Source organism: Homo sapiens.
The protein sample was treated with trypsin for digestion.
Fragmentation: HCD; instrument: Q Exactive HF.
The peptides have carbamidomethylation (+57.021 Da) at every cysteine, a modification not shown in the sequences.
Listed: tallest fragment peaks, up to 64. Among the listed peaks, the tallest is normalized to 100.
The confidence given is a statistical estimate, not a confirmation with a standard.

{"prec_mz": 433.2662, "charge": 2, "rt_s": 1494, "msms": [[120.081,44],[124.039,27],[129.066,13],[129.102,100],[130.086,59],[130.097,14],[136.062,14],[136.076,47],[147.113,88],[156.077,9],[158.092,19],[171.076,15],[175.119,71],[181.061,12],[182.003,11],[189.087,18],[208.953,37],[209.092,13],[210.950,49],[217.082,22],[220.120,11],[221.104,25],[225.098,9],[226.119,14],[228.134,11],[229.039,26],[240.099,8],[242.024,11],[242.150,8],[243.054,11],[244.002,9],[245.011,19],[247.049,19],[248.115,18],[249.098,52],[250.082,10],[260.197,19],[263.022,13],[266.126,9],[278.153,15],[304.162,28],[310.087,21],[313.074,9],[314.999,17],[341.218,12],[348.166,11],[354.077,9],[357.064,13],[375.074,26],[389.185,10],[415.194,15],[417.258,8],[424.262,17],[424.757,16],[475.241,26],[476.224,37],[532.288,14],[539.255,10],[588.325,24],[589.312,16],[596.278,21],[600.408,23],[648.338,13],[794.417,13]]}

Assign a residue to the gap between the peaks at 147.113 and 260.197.
The step is 113.084; leucine or isoleucine (L/I) has residue mass 113.084 and matches it.

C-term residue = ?
K, that is, lysine.

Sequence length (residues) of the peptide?
It contains 7 residues.

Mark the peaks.
129.10,y1-H2O+
130.09,y1-NH3+
147.11,y1+
248.12,b2-H2O+
249.10,b2-NH3+
260.20,y2+
266.13,b2+
341.22,int(VQI)
348.17,b3-NH3+
424.26,prec-H2O++
424.76,prec-NH3++
475.24,b4-H2O+
476.22,b4-NH3+
588.33,b5-H2O+
589.31,b5-NH3+
600.41,y5+

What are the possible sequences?
1) QHVQILK [90%]

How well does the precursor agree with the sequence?
We calculate m/z 433.2663, so the error is -0.3 ppm.

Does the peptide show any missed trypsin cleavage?
None.